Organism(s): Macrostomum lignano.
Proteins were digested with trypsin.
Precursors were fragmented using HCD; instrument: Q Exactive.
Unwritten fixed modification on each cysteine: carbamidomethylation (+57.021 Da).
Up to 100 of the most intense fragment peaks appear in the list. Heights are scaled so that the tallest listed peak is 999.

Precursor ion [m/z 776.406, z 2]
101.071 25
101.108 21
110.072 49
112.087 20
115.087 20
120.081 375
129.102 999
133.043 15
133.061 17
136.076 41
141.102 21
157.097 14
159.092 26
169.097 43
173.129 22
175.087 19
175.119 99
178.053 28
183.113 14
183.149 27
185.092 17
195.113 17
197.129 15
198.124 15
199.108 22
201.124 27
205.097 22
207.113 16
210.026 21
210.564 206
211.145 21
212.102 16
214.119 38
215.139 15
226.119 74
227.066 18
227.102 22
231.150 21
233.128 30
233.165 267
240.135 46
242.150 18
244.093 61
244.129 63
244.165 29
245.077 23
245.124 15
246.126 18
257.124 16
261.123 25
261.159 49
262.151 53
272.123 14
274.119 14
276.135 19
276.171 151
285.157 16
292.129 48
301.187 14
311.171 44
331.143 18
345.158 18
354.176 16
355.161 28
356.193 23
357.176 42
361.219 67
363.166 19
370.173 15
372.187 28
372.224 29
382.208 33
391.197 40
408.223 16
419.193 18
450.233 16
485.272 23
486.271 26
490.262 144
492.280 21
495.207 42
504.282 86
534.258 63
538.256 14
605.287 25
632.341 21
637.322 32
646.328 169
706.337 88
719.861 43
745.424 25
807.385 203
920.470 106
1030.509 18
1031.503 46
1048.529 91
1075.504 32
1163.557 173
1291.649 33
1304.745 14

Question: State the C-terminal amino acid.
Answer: That is arginine (R).

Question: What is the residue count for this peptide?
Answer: It has 13 residues.

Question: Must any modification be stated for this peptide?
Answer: No.

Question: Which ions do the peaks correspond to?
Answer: 175.119 = y1 +R; 262.151 = y2 +S; 361.219 = y3 +V; 490.262 = y4 +E; 605.287 = y5 +D; 706.337 = y6 +T; 807.385 = y7 +T; 920.470 = y8 +L; 1048.529 = y9 +Q; 1163.557 = y10 +D; 1291.649 = y11 +K; 646.328 = y11²⁺; 719.861 = y12²⁺ +F; 261.159 = b2 +LF; 504.282 = b4 +KD; 632.341 = b5 +Q; 745.424 = b6 +L; 245.124 = y2-NH3; 345.158 = y6-NH3²⁺; 1030.509 = y9-H2O; 1031.503 = y9-NH3; 486.271 = b4-H2O; 637.322 = b11-NH3²⁺; 233.165 = a2; 197.129 = internal-LT-H2O; 215.139 = internal-LT; 227.066 = internal-DE-H2O; 242.150 = internal-QL; 244.093 = internal-DQ; 244.129 = internal-KD; 245.077 = internal-DE; 276.171 = internal-FK; 357.176 = internal-DQL; 372.187 = internal-KDQ; 391.197 = internal-FKD; 485.272 = internal-KDQL; 101.071 = Q immonium; 101.108 = K immonium; 112.087 = R-NH3 immonium; 120.081 = F immonium

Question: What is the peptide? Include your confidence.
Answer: LFKDQLTTDEVSR
Confidence: very strong

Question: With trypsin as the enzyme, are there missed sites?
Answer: Cleavage did not occur after K3; the total is 1.